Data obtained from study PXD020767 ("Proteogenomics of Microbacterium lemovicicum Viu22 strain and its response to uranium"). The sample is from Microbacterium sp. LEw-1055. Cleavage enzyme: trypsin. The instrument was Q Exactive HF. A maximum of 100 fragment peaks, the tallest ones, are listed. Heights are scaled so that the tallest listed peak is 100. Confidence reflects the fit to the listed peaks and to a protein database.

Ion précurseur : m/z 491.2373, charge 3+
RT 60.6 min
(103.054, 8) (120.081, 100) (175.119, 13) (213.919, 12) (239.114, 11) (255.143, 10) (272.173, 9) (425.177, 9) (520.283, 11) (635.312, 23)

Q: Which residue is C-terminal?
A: R, arginine.

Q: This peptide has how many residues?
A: The peptide is 13 residues long.

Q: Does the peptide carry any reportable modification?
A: No reportable modification.

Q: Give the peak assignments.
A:
175.119 y1
272.173 y2
520.283 y4
635.312 y5
239.114 b2
425.177 b4
255.143 y2-NH3
120.081 Imm-F

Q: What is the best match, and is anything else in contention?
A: THGEPPAFDFTPR
Confidence: 0.99
Also possible: none found

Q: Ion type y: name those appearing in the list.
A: y1, y2, y4 and y5.

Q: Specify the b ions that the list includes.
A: b2 and b4.

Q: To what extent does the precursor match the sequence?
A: theoretical_mz=491.2370; error=+0.6 ppm.

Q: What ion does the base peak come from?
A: m/z 120.081: Imm-F, the immonium ion of phenylalanine.